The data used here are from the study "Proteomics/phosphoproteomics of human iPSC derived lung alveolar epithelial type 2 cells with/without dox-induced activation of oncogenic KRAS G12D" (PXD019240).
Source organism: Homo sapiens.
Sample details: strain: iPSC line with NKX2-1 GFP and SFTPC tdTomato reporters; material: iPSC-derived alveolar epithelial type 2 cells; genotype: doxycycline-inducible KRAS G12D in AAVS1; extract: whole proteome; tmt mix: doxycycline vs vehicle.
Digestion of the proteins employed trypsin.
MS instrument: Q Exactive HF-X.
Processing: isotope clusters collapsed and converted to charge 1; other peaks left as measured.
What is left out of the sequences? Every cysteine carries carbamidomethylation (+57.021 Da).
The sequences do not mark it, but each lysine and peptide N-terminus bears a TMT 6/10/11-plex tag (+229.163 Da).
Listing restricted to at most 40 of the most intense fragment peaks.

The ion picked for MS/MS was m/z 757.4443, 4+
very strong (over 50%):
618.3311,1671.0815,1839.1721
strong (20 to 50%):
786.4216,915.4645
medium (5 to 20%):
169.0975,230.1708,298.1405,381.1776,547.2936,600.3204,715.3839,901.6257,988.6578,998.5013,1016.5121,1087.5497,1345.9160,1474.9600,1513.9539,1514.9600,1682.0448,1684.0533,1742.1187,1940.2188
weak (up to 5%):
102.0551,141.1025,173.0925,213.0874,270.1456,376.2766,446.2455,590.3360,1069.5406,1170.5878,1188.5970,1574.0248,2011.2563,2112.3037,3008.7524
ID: SETAPAETATPAPVEKSPAKK (near certain, 99%)
Mods: only the fixed ones | Monoisotopic mass: 3025.7471 Da | Bond coverage: 17 of 20 | Order not shown by the fragments: S1-E2, P18-K20
Annotation: [(102.0551, "imm E"), (141.1025, "internal AP-CO"), (169.0975, "internal AP"), (173.0925, "internal TA"), (230.1708, "intact tag"), (270.1456, "internal TAP"), (298.1405, "internal PAE"), (376.2766, "y1"), (446.2455, "b2"), (547.2936, "b3"), (590.3360, "a4"), (600.3204, "b4-H2O"), (618.3311, "b4"), (715.3839, "b5"), (786.4216, "b6"), (901.6257, "y4"), (915.4645, "b7"), (988.6578, "y5"), (998.5013, "b8-H2O"), (1016.5121, "b8"), (1069.5406, "b9-H2O"), (1087.5497, "b9"), (1170.5878, "b10-H2O"), (1188.5970, "b10"), (1345.9160, "y6"), (1474.9600, "y7"), (1574.0248, "y8"), (1671.0815, "y9"), (1742.1187, "y10"), (1839.1721, "y11"), (1940.2188, "y12"), (2011.2563, "y13"), (2112.3037, "y14")]